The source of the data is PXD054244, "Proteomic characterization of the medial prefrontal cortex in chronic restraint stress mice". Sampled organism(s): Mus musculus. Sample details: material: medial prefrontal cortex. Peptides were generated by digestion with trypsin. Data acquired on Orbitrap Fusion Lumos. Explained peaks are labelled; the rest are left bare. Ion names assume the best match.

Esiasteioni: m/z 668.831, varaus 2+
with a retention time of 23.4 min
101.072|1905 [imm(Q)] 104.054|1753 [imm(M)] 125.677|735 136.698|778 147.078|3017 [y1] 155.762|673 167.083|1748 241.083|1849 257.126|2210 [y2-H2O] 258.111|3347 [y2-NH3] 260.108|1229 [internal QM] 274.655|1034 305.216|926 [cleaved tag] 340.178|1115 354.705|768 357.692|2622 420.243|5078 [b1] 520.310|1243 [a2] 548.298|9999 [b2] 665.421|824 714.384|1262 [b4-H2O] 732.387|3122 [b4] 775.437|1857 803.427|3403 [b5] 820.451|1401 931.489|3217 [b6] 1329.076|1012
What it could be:
* (tmtpro)-DQPSAQMQQ - secure
Mods: a TMTpro tag on the N-terminus; Backbone bonds with an ion: 6 of 8; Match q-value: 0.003; Observed mass: 1335.647 Da